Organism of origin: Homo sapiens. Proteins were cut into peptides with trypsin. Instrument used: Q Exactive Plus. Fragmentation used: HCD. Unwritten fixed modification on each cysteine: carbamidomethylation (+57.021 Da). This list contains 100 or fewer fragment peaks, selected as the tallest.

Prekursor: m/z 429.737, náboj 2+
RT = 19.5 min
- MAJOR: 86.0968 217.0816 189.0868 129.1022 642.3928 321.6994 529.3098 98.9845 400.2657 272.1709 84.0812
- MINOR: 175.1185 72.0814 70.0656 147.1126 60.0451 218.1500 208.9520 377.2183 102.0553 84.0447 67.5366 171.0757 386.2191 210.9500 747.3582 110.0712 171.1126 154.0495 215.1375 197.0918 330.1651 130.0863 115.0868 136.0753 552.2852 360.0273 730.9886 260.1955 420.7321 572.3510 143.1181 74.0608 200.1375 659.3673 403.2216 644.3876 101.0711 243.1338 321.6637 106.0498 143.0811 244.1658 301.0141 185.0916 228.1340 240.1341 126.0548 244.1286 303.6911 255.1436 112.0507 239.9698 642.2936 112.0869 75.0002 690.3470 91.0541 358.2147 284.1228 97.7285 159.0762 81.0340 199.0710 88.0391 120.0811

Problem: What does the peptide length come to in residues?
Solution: It contains 7 residues.

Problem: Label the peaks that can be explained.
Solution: 175.1185 (y1) | 272.1709 (y2) | 400.2657 (y3) | 529.3098 (y4) | 642.3928 (y5) | 321.6994 (y5++) | 386.2191 (y6++) | 217.0816 (b2) | 330.1651 (b3) | 255.1436 (y2-NH3) | 377.2183 (y6-H2O++) | 199.0710 (b2-H2O) | 60.0451 (a1) | 189.0868 (a2) | 420.7321 (prec-H2O++) | 215.1375 (EL-CO internal) | 243.1338 (EL internal) | 70.0656 (Imm-P) | 84.0447 (Imm-E-H2O) | 84.0812 (Imm-K-NH3) | 86.0968 (Imm-L/I) | 102.0553 (Imm-E) | 112.0869 (Imm-R-NH3)

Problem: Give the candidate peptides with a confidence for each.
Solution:
#1 SELEKPR (almost certain, 99%)

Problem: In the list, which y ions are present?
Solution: y1, y2, y3, y4, y5 and y6.

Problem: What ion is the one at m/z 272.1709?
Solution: m/z 272.1709 = y2; the last 2 residues (PR), charge 1+.

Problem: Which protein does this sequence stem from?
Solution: Sister chromatid cohesion protein PDS5 homolog B (PDS5B, Q9NTI5), residues 1209 to 1215.